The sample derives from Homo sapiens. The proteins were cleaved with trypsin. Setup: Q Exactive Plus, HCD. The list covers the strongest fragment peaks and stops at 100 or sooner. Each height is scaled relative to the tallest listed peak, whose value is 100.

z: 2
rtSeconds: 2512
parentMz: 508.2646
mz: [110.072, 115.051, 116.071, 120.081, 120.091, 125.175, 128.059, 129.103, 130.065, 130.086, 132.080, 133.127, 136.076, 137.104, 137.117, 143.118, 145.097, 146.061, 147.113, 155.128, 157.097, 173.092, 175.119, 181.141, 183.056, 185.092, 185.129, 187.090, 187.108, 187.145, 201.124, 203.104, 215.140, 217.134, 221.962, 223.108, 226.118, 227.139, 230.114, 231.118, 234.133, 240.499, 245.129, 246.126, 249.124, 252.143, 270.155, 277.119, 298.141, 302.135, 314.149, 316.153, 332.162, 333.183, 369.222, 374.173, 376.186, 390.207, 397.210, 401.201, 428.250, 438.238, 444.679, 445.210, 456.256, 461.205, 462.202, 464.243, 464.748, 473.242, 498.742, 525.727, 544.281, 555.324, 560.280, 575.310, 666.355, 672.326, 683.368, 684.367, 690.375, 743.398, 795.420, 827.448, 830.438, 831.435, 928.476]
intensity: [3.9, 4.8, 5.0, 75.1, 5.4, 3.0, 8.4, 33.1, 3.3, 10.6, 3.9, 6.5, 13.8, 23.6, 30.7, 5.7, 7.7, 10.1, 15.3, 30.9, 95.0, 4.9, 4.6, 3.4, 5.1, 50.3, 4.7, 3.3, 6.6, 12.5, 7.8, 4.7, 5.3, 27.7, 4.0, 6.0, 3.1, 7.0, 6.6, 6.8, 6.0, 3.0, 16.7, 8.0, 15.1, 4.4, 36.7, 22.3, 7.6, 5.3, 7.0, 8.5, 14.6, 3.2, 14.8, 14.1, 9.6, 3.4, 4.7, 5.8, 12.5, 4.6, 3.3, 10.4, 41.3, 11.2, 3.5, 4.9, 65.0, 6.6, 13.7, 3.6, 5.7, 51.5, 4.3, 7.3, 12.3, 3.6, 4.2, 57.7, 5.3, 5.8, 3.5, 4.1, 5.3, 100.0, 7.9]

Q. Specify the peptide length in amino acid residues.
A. Its length is 9 residues.

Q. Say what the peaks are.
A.
y1 +K(+8) 155.128
y2 +D 270.155
y3 +V 369.222
y4 +S 456.256
y5 +V 555.324
y6 +E 684.367
y7 +F 831.435
y8^2 +P 464.748
b2 +SP 185.092
b3 +F 332.162
b4 +E 461.205
y1-H2O 137.117
y2-H2O 252.143
y6-H2O 666.355
b3-H2O 314.149
a2 157.097
int(VS) 187.108
int(PF-CO) 217.134
int(PF) 245.129
int(FE-CO) 249.124
int(FE) 277.119
int(EVS-H2O) 298.141
int(SVD) 302.135
int(EVS) 316.153
int(PFE) 374.173
int(FEV) 376.186
int(VSVD) 401.201
int(PFEV) 473.242
F immonium 120.081

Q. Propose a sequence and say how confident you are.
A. SPFEVSVDK(+8) (prob. 99%)

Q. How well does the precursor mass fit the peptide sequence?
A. Error +3.3 ppm vs. calculated m/z 508.2629.

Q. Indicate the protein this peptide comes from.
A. Filamin-B (FLNB, O75369), residues 341 to 349.

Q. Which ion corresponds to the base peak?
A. The signal at m/z 831.435 corresponds to y7, namely the last 7 residues (FEVSVDK), charge 1+.